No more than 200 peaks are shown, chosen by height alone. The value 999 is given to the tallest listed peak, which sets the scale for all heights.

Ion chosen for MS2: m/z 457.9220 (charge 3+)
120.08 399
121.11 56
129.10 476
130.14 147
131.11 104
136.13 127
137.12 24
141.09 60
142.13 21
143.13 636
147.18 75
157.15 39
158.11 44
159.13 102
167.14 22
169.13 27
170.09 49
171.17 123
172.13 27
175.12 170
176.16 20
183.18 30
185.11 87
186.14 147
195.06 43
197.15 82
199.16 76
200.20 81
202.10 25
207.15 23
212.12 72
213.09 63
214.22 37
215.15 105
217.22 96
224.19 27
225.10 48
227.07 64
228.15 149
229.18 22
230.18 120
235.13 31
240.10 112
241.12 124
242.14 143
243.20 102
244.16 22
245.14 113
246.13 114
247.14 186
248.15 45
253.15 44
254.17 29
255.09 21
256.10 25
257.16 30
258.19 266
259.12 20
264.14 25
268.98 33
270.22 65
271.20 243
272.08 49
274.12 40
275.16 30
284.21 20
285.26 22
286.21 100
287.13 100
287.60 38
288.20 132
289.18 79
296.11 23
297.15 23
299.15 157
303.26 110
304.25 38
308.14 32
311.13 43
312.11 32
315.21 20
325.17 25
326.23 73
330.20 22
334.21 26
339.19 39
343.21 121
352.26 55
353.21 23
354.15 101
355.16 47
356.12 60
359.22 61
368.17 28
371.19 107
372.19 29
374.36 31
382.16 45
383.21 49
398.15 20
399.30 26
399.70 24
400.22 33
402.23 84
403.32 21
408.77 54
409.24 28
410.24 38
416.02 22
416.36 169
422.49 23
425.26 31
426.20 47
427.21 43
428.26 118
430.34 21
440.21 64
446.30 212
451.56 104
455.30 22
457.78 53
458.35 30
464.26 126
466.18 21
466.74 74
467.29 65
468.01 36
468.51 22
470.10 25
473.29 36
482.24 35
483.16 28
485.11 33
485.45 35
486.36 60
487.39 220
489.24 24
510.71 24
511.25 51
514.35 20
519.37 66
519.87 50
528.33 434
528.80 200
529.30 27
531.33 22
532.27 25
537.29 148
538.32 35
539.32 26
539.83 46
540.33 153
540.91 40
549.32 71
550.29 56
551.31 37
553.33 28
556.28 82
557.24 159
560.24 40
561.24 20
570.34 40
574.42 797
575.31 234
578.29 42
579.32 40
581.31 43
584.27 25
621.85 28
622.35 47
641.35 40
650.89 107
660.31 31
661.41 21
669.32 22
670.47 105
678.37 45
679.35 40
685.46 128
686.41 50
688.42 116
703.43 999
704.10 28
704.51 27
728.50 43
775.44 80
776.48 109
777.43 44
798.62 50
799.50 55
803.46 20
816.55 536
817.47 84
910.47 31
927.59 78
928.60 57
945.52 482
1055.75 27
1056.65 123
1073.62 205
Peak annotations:
  147.18 y1+ +K
  303.26 y2+ +R
  416.36 y3+ +I
  487.39 y4+ +A
  574.42 y5+ +S
  703.43 y6+ +E
  816.55 y7+ +I
  945.52 y8+ +E
  1073.62 y9+ +Q
  537.29 y9++
  650.89 y12++ +GGI
  129.10 b2+ +AG
  186.14 b3+ +G
  299.15 b4+ +I
  556.28 b6+ +QE
  286.21 y2-NH3+
  685.46 y6-H2O+
  1056.65 y9-NH3+
  271.20 a4+
  528.33 y9-H2O++ or a6+
  575.31 y5+ 13C
  817.47 y7+ 13C
Sequences that fit:
  AGGIQEIESAIRK - 99%
Chemical formula: C58H102N18O20
Mass error: -5.5 ppm
Share of listed intensity explained: 36%
Protein match: Glutamine synthetase (AB1Y20_018970, A0AB34JR10)
Location: 289-301
Species: Prymnesium parvum
Order not fixed by the main ion series: none

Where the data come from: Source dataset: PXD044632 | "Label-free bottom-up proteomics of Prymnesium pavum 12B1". Sample origin: Prymnesium parvum. The proteins underwent trypsin digestion. These are HCD spectra acquired on Orbitrap Fusion. The fragment scans are low resolution (about ±0.5 m/z).